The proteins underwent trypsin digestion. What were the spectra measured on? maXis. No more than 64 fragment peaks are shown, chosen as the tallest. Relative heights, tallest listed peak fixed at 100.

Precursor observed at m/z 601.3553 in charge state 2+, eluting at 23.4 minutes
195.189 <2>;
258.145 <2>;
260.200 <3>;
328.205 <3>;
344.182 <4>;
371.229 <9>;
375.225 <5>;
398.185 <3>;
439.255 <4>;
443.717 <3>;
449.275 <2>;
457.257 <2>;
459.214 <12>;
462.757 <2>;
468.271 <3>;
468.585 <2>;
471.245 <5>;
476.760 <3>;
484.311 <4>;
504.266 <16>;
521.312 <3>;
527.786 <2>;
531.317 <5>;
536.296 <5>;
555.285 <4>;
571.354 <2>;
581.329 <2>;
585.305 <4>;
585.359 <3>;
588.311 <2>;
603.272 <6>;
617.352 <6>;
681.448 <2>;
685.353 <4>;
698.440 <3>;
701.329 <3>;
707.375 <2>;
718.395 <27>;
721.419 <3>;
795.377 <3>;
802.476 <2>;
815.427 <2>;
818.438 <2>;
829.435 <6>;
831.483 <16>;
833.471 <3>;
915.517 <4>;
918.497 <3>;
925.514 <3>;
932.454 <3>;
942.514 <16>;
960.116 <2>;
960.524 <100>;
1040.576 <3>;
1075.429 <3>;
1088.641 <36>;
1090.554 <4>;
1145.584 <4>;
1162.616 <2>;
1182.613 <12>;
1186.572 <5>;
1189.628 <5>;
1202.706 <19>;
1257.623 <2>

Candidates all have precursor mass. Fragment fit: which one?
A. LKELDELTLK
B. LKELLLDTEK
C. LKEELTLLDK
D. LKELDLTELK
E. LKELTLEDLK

Answer: E, LKELTLEDLK.

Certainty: 0.99
Marked peaks:
y8: 960.524
y6: 718.395
b8: 942.514
y7: 831.483
y4: 504.266
b3: 371.229
y5: 617.352
internal LEDL: 471.245
y9-NH3++: 536.296
y3: 375.225
b4: 484.311
internal ELT: 344.182
y2: 260.200
b5: 585.359
b6: 698.440
internal KE: 258.145
b8-H2O++: 462.757